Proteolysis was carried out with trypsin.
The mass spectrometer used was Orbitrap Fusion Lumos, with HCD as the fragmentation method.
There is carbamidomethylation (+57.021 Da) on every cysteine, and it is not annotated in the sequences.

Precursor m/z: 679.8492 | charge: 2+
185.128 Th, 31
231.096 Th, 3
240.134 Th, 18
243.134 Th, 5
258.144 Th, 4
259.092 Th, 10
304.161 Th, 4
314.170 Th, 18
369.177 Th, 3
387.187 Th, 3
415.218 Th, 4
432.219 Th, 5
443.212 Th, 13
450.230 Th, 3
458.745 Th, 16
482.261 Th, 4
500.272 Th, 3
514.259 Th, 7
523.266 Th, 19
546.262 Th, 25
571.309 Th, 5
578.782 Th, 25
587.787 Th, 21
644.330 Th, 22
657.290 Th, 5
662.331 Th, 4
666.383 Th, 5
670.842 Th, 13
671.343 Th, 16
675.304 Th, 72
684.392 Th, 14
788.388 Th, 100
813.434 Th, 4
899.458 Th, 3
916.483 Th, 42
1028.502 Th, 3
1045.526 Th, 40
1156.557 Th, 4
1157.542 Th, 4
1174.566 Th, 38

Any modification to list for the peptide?
Negative.

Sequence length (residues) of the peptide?
Length: 11 residues.

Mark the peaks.
185.128 = b2, 231.096 = int. EE-CO, 240.134 = int. EK-H2O, 243.134 = int. LE, 258.144 = int. EK, 259.092 = int. EE, 304.161 = y2, 314.170 = b3, 369.177 = int. EEK-H2O, 387.187 = int. EEK, 415.218 = a4, 432.219 = y3, 443.212 = b4, 450.230 = y7-NH3(2+), 458.745 = y7(2+), 500.272 = int. LEEK, 514.259 = y8-H2O(2+), 523.266 = y8(2+), 546.262 = y4, 571.309 = b5, 578.782 = y9-H2O(2+), 587.787 = y9(2+), 644.330 = y10(2+), 657.290 = y5-H2O, 666.383 = b6-H2O, 670.842 = precursor-H2O(2+), 671.343 = precursor-H2O(2+) 13C, 675.304 = y5, 684.392 = b6, 788.388 = y6, 813.434 = b7, 899.458 = y7-NH3, 916.483 = y7, 1028.502 = y8-NH3, 1045.526 = y8, 1156.557 = y9-H2O, 1157.542 = y9-NH3, 1174.566 = y9

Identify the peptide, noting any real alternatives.
ALEEKIENQER
Assignment confidence: 99%

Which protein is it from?
Protein CASP (CTHT_0067910, G0SGX5, Chaetomium thermophilum), residues 206 to 216.

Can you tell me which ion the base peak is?
Ion y6 is the peak at m/z 788.388: the last 6 residues (IENQER), charge 1+.